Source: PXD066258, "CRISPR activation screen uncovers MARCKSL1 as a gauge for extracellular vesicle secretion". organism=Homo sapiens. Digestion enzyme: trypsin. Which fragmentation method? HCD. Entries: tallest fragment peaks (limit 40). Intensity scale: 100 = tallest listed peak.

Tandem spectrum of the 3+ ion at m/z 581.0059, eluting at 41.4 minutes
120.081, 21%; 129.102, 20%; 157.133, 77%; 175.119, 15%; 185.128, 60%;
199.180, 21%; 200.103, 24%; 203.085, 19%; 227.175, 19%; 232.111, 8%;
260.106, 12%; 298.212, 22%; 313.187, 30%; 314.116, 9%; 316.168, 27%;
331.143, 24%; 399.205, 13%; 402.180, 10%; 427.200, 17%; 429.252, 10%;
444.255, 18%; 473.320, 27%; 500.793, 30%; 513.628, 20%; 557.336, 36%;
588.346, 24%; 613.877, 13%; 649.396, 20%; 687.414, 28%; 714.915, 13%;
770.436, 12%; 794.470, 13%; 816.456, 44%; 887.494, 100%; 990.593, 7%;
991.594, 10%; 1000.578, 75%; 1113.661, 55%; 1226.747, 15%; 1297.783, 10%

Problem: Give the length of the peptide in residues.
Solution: 16 amino acid residues.

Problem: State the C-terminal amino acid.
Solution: Arginine [R].

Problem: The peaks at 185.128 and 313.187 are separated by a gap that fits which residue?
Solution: Spacing 128.059 -> glutamine (Q), residue mass 128.059.

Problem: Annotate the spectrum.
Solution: [(157.133, "a(2)"), (175.119, "y(1)"), (185.128, "b(2)"), (199.180, "int(IL-CO)"), (200.103, "int(AQ)"), (203.085, "int(MA)"), (227.175, "int(IL)"), (232.111, "int(QM-CO)"), (260.106, "int(QM)"), (298.212, "int(AIL)"), (313.187, "b(3)"), (316.168, "int(MAI)"), (331.143, "int(AQM)"), (402.180, "int(AQMA)"), (427.200, "b(4)-NH3"), (429.252, "int(MAIL)"), (444.255, "y(8)++"), (473.320, "y(4)"), (500.793, "y(9)++"), (557.336, "y(10)++"), (588.346, "y(5)"), (613.877, "y(11)++"), (649.396, "y(12)++"), (687.414, "y(6)"), (714.915, "y(13)++"), (770.436, "y(14)-NH3++"), (816.456, "y(7)"), (887.494, "y(8)"), (1000.578, "y(9)"), (1113.661, "y(10)"), (1226.747, "y(11)"), (1297.783, "y(12)")]

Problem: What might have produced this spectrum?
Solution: LAQMAILLAEVDKVAR 0.99

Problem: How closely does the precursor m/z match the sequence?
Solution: Since the calculated m/z is 581.0062, the error works out to -0.5 ppm.

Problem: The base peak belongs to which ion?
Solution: It is y(8) at m/z 887.494: the last 8 residues (AEVDKVAR), charge 1+.